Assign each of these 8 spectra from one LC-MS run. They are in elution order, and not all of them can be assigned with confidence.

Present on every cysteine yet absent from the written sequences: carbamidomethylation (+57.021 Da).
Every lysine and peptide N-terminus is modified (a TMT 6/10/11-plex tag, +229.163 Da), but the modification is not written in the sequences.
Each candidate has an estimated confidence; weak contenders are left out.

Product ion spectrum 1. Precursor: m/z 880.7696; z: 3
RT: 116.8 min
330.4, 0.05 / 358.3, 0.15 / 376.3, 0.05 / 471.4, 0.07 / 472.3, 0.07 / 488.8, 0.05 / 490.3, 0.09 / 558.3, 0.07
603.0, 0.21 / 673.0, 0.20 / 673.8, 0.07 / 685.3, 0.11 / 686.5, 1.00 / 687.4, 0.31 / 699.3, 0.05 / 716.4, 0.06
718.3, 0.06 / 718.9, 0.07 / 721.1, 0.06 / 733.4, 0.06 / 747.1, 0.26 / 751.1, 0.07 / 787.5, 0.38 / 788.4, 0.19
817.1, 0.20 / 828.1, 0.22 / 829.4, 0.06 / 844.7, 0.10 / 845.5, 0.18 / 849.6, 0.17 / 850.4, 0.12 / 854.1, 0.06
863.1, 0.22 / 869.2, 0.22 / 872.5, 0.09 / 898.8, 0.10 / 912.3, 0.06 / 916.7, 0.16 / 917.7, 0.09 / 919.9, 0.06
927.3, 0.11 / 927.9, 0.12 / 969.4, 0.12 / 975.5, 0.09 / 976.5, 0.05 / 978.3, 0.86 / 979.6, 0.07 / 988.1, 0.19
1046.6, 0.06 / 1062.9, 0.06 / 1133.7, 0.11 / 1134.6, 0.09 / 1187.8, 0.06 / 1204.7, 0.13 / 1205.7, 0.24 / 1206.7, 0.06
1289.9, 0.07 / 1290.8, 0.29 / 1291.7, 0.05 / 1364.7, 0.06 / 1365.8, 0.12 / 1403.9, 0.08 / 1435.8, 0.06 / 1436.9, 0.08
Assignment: Q(deam)PMLEFSAACAGCAETPVNK
Estimated confidence: 0.40
Next best: anything else, 0.60
Neutral mass: 2639.287 Da
Annotated peaks: 686.5: y4 | 978.3: b16^2 | 787.5: y5 | 687.4: y4 iso1 | 1205.7: b9 | 863.1: b14^2 | 603.0: y9^2 | 788.4: y5 iso1 | 916.7: y6 | 358.3: y1-H2O | 1204.7: y9 | 1365.8: b10 | 917.7: y6 iso1 | 490.3: y2 | 1436.9: b11 | 1046.6: b7-NH3 | 1435.8: y11 | 854.1: b14-H2O^2 | 1206.7: b9 iso1 | 376.3: y1

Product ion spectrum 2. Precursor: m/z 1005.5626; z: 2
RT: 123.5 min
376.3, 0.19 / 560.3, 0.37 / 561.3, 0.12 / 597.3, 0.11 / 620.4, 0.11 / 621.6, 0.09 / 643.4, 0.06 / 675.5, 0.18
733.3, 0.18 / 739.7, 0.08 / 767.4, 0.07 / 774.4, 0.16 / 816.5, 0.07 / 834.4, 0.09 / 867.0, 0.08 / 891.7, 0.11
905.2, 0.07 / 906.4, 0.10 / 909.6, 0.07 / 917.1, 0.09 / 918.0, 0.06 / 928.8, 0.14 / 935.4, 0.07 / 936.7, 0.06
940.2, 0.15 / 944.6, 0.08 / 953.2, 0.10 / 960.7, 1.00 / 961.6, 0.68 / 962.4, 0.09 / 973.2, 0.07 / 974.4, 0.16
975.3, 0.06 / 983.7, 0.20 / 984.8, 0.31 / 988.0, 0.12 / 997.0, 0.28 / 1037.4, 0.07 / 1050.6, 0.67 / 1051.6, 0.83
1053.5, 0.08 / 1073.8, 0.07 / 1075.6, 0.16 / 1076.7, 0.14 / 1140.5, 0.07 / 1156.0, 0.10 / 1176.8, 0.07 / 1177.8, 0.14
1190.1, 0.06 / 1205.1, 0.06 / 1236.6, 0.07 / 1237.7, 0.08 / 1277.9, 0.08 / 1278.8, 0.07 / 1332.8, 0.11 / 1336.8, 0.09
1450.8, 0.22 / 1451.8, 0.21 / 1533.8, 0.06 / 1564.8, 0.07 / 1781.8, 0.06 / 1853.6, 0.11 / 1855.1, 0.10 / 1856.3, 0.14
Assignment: LGGYLTTN(deam)GEVDLAK
Estimated confidence: 0.99
Next best: -
Molecular formula: C84[13C]8H150N18[15N]2O29
Mass error: +1.0 ppm
Species: Paratrimastix pyriformis
Neutral mass: 2009.111 Da
Annotated peaks: 960.7: y7 | 961.6: y7 iso1 | 1050.6: b8 | 560.3: y3 | 1450.8: b12 | 1451.8: b12 iso1 | 376.3: y1 | 733.3: b5 | 675.5: y4 | 1075.6: y8 | 774.4: y5 | 561.3: y3 iso1 | 620.4: b4 | 834.4: b6 | 1277.9: y10 | 1236.6: b10 | 1176.8: y9 | 1278.8: y10 iso1 | 935.4: b7 | 816.5: b6-H2O

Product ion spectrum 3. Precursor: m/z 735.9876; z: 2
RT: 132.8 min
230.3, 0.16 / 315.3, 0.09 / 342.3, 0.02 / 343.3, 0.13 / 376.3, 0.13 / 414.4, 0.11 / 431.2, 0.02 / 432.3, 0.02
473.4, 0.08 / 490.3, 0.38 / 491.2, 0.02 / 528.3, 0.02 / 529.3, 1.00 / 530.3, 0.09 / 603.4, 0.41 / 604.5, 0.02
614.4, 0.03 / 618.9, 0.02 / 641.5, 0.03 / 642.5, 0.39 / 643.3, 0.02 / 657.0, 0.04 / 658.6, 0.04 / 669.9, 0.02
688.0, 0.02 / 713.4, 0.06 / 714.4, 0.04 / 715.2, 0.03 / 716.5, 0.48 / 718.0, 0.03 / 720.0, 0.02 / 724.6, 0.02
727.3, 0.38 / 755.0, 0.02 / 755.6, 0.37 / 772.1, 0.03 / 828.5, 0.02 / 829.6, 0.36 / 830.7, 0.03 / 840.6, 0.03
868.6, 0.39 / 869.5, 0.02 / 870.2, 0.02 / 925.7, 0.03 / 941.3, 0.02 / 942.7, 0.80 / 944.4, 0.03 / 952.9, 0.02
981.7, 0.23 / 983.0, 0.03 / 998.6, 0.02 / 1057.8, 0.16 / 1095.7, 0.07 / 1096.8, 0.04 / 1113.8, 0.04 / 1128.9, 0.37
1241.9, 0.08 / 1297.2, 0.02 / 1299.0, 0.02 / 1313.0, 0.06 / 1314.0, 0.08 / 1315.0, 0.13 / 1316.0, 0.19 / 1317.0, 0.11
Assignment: IAN(deam)IILINK
Estimated confidence: 0.99
Next best: -
Molecular formula: C63[13C]8H125N13[15N]2O17
Mass error: +1.3 ppm
Species: Paratrimastix pyriformis
Neutral mass: 1469.961 Da
Annotated peaks: 529.3: b3 | 942.7: y6 | 716.5: y4 | 603.4: y3 | 868.6: b6 | 642.5: b4 | 727.3: p-H2O^2 | 490.3: y2 | 1128.9: y8 | 755.6: b5 | 829.6: y5 | 981.7: b7 | 1057.8: y7 | 343.3: b1 | 376.3: y1 | 414.4: b2 | 530.3: b3 iso1 | 315.3: a1 | 473.4: y2-NH3 | 1095.7: b8 | 1096.8: b8 iso1 | 925.7: y6-NH3 | 614.4: a4 | 830.7: y5 iso1 | 840.6: a6 | 643.3: b4 iso1 | 491.2: y2 iso1 | 604.5: y3 iso1 | 869.5: b6 iso1

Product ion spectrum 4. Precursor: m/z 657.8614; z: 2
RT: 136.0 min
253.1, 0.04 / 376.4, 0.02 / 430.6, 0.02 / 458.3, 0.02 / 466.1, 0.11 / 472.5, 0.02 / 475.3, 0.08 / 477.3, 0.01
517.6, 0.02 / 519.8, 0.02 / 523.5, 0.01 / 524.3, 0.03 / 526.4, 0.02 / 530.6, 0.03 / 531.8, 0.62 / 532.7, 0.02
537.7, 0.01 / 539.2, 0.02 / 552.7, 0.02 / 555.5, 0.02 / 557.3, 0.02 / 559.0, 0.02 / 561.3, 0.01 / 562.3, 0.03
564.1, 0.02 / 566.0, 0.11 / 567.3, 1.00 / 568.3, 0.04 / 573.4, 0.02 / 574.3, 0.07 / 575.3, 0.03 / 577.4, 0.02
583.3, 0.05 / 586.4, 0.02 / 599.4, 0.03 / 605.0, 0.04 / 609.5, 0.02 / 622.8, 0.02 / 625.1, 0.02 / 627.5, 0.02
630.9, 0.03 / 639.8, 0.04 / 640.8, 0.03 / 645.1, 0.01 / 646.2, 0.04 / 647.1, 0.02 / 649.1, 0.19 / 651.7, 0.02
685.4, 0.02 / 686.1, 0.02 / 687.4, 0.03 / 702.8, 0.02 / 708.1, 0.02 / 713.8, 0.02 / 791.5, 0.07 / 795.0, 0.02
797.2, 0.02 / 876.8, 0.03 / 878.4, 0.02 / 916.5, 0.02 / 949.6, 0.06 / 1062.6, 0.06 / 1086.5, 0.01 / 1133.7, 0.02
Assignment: DLVAYSAIAY
Estimated confidence: 0.90
Next best: -
Molecular formula: C59[13C]4H96N11[15N]O18
Mass error: +0.9 ppm
Species: Paratrimastix pyriformis
Neutral mass: 1313.708 Da
Annotated peaks: 649.1: p-H2O^2 | 791.5: b5 | 949.6: b7 | 1062.6: b8 | 253.1: y2 | 524.3: y5 | 687.4: y6 | 1133.7: b9

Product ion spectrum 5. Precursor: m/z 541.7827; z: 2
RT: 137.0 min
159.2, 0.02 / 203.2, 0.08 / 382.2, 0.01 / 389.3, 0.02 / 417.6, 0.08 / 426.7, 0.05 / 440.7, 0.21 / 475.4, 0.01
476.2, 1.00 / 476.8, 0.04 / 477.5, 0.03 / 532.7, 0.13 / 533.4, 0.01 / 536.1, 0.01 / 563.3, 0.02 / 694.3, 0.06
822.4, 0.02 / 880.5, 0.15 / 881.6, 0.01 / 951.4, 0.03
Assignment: SVM(ox)MWAL
Estimated confidence: 0.80
Next best: SVMM(ox)WAL, 0.15
Too few site-determining ions to place the modification firmly.
Species: Paratrimastix pyriformis
Neutral mass: 1081.551 Da
Annotated peaks (first sequence): 880.5: b5 | 532.7: p-H2O^2 | 203.2: y2 | 694.3: b4 | 951.4: b6 | 159.2: imm. W | 389.3: y3 | 563.3: b3 | 881.6: b5 iso1

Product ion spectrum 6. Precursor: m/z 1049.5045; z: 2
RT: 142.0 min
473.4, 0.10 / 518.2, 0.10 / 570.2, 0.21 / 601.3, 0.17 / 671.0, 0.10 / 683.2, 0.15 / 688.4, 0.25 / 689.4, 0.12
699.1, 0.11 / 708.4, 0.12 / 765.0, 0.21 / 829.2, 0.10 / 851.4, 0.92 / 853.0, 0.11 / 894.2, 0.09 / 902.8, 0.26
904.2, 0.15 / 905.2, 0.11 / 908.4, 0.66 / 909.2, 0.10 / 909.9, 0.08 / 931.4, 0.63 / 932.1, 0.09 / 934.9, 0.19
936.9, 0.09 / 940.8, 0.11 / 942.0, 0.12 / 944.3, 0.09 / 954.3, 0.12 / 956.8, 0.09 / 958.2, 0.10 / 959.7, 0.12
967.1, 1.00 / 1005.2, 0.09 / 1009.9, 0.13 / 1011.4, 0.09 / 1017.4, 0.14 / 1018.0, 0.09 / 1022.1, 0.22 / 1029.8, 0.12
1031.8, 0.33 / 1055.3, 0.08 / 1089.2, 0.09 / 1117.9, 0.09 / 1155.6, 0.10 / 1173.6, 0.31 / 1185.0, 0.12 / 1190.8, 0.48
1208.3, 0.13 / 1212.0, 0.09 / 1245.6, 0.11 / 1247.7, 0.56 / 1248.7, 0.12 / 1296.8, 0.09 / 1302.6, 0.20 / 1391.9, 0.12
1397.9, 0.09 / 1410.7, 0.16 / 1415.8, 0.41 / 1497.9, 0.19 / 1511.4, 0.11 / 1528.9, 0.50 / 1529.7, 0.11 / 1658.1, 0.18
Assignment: DQQSYGPPAEIIEM(ox)GAF
Estimated confidence: 0.99
Next best: -
Molecular formula: C90[13C]4H141N20[15N]O31S
Mass error: +0.8 ppm
Species: Paratrimastix pyriformis
Neutral mass: 2096.994 Da
Annotated peaks: 851.4: b5 | 908.4: b6 | 1247.7: y12 | 1528.9: b12 | 1190.8: y11 | 1415.8: b11 | 1173.6: b9 | 688.4: b4 | 570.2: y5 | 1302.6: b10 | 1497.9: y14 | 601.3: b3 | 1410.7: y13 | 683.2: y6 | 689.4: b4 iso1 | 1248.7: y12 iso1 | 473.4: b2 | 1155.6: b9-H2O

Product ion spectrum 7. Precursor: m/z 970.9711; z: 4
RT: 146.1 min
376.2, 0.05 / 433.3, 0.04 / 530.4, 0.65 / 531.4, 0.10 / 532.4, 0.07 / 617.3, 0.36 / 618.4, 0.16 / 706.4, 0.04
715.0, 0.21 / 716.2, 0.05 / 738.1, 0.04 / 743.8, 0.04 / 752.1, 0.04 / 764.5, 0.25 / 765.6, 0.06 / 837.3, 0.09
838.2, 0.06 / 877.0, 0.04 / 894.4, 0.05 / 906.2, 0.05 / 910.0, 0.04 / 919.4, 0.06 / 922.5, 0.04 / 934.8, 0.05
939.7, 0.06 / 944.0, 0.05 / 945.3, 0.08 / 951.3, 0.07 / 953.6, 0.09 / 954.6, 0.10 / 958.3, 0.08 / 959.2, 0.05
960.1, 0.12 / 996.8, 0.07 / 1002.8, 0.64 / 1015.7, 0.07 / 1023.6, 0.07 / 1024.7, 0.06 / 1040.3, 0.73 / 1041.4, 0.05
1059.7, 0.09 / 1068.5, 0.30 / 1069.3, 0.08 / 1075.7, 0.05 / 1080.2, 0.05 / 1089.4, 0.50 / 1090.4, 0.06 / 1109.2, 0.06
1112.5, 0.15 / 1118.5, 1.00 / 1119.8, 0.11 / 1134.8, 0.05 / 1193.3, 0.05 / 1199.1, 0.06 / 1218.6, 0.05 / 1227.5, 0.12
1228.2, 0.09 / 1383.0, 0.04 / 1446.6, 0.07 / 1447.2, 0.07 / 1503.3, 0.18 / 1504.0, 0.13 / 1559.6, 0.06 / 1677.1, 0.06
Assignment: GCMCVGEGSNM(ox)GCTPEAIEVLQHAGLLFSPGK
Estimated confidence: 0.98
Next best: -
Molecular formula: C158[13C]8H268N42[15N]2O52S5
Mass error: +1.6 ppm
Neutral mass: 3879.855 Da
Annotated peaks: 1118.5: y9 or y19^2 | 530.4: y3 | 617.3: y4 | 1068.5: y18^2 | 764.5: y5 | 715.0: b11^2 | 618.4: y4 iso1 | 1227.5: y21^2 | 531.4: y3 iso1 | 953.6: y25^3 | 837.3: b5 | 765.6: y5 iso1 | 838.2: b5 iso1 | 376.2: y1 | 894.4: b6 | 433.3: y2 | 738.1: b4

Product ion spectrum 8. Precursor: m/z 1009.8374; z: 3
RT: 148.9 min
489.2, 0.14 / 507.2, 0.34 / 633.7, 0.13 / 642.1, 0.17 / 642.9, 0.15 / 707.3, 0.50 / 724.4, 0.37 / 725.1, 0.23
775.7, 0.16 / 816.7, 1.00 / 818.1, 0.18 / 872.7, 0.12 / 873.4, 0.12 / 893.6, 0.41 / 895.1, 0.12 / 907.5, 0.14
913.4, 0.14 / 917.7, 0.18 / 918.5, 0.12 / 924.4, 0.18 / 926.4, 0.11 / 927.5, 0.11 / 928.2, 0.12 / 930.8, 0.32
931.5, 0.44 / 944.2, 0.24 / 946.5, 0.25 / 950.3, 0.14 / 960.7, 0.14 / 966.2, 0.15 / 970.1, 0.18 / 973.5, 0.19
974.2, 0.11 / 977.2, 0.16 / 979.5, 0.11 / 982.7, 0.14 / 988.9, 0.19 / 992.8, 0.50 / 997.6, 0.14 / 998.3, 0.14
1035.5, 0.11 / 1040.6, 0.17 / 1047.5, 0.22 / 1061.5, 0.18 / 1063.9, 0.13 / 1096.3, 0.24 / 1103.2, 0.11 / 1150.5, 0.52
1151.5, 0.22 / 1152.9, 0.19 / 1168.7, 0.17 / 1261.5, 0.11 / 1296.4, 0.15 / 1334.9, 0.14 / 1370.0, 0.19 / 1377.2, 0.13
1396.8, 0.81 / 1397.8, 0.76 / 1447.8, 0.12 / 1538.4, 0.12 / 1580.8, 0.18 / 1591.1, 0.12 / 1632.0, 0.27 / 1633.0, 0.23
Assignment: TDYANVFQDLPSPLTTQSIAEACTR
Estimated confidence: 0.90
Next best: -
Molecular formula: C128[13C]4H208N33[15N]O45S
Mass error: +1.5 ppm
Species: Paratrimastix pyriformis
Neutral mass: 3026.490 Da
Annotated peaks: 816.7: y15^2 | 1396.8: b10 | 1397.8: b10 iso1 | 1150.5: b8-H2O | 707.3: y6 | 893.6: b6 | 724.4: y13^2 | 507.2: y4 | 930.8: y17^2 | 1632.0: y15 | 946.5: b15^2 | 1633.0: y15 iso1 | 1151.5: b8-H2O iso1 | 1580.8: b12 | 1040.6: b7 | 1168.7: b8 | 907.5: y8 | 873.4: y16^2 | 1447.8: y13 | 1261.5: b21^2 | 1035.5: y9

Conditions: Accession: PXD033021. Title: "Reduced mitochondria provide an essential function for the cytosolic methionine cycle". Sample organism: Paratrimastix pyriformis. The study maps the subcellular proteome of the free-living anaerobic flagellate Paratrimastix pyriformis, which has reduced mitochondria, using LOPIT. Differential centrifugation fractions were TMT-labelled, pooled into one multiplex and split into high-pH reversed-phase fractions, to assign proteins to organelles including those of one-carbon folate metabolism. Sample conditions: material: cells; tmt channels: differential centrifugation subcellular fractions (LOPIT). Digestion protease: trypsin. Acquisition: CID on Orbitrap Fusion. Fragment m/z values are accurate only to about 0.5.